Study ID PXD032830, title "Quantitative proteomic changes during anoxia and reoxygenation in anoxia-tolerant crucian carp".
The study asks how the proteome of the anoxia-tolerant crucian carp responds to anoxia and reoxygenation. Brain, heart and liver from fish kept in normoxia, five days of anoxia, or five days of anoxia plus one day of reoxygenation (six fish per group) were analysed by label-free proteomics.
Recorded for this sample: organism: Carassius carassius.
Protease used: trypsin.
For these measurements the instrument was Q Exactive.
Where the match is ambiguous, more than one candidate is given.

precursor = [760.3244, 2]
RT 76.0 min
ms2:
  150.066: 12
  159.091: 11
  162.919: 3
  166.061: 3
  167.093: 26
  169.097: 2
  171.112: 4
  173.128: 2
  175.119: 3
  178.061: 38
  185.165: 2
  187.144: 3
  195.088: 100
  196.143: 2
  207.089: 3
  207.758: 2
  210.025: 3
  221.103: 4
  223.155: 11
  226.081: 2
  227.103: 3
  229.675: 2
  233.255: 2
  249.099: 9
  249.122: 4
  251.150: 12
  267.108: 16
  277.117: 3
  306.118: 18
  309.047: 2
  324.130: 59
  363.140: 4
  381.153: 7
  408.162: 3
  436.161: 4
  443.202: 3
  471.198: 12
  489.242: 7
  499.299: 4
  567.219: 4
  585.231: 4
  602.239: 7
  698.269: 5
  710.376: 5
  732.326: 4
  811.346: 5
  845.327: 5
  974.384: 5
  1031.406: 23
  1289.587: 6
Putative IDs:
- GHEFMWNEHLGY - very strong, 99%
Monoisotopic mass: 1518.6350 Da; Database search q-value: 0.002; Cleavage: one end was not made by the enzyme; Stretches of unproven order: G1-H2, N7-E8, H9-Y12
Marked peaks:
m/z 159.091: immonium W
m/z 167.093: a(2)
m/z 171.112: int LG
m/z 195.088: b(2)
m/z 223.155: int HL-CO
m/z 249.099: int HE-H2O
m/z 249.122: int EF-CO
m/z 251.150: int HL
m/z 267.108: int HE
m/z 277.117: int EF
m/z 306.118: b(3)-H2O
m/z 324.130: b(3)
m/z 363.140: int NEH-H2O
m/z 381.153: int NEH
m/z 443.202: a(4)
m/z 471.198: b(4)
m/z 489.242: y(4)
m/z 602.239: b(5)
m/z 732.326: y(6)
m/z 1031.406: b(8)